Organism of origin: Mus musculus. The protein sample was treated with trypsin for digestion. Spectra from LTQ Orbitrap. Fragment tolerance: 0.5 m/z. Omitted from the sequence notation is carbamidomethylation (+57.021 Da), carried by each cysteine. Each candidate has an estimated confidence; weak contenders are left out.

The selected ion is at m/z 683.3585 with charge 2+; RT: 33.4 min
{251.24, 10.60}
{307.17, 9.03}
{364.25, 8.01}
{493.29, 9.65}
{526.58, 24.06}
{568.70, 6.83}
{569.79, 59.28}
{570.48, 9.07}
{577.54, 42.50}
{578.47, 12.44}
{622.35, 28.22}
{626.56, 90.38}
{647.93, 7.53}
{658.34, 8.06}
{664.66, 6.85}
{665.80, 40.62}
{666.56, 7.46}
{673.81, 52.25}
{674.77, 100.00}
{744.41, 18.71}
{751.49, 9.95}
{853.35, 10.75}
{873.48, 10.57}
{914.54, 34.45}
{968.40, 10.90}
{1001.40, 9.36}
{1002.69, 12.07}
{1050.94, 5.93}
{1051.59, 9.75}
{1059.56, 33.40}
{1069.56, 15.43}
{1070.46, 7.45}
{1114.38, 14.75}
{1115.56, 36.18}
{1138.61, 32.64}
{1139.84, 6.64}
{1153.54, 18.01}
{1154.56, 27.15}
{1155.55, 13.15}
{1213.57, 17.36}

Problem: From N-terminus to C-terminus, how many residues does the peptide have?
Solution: 11 residues in total.

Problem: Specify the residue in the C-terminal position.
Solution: K, that is, lysine.

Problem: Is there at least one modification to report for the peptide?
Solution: Yes. On the peptide: a heavy SILAC label on K11.

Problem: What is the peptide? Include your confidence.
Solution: NISHYEEQLVK(+6.02)
Confidence in the match: 0.99
Also possible: none

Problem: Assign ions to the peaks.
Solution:
y4	493.29
y8^2	526.58
y9^2	569.79
y5	622.35
y10^2	626.56
precursor-18^2	674.77
b6	744.41
y6	751.49
b7	873.48
y7	914.54
b8	1001.40
y8	1051.59
b9	1114.38
y9	1138.61
b10	1213.57

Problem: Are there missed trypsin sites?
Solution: It has none.

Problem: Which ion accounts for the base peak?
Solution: m/z 674.77 corresponds to precursor-18^2, i.e. the whole peptide after loss of water.

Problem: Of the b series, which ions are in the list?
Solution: b6, b7, b8, b9 and b10.

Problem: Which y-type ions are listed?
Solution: y4, y5, y6, y7, y8, y9 and y10.